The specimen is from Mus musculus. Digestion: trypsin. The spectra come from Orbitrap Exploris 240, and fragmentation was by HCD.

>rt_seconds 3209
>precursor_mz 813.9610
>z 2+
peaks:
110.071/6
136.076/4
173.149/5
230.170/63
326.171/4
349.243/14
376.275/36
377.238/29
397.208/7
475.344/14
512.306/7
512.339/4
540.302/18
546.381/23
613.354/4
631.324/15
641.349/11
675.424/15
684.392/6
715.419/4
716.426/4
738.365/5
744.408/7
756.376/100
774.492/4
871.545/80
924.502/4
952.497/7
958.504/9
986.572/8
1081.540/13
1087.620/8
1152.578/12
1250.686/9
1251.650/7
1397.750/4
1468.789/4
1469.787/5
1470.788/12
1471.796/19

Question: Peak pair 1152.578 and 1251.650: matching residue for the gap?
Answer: Between the peaks lies a gap of 99.072, matching valine (V), for which the residue mass is 99.068.

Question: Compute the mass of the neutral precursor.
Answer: With 1.00728 as the proton mass, (m/z − 1.00728) × 2 = 1625.907 Da.

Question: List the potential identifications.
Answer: (+229.16)-FYTDPVEAVK(+229.16), 99%

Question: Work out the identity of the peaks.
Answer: 376.28 (y1), 475.34 (y2), 546.38 (y3), 675.42 (y4), 774.49 (y5), 871.55 (y6), 986.57 (y7), 1087.62 (y8), 1250.69 (y9), 377.24 (b1), 540.30 (b2), 641.35 (b3), 756.38 (b4), 952.50 (b6), 1081.54 (b7), 1152.58 (b8), 1251.65 (b9), 738.37 (b4-H2O), 349.24 (a1), 512.31 (a2), 613.35 (a3), 924.50 (a6), 326.17 (PVE internal), 397.21 (PVEA internal), 136.08 (immonium Y), 230.17 (whole tag)

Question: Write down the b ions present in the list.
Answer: b1, b2, b3, b4, b6, b7, b8 and b9.

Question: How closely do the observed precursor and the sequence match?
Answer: The theoretical value, m/z 813.9608, yields a relative error of +0.2 ppm.

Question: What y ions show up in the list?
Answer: y1, y2, y3, y4, y5, y6, y7, y8 and y9.

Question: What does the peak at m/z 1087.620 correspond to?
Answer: You are looking at y8 at m/z 1087.620, which corresponds to the last 8 residues (TDPVEAVK), charge 1+.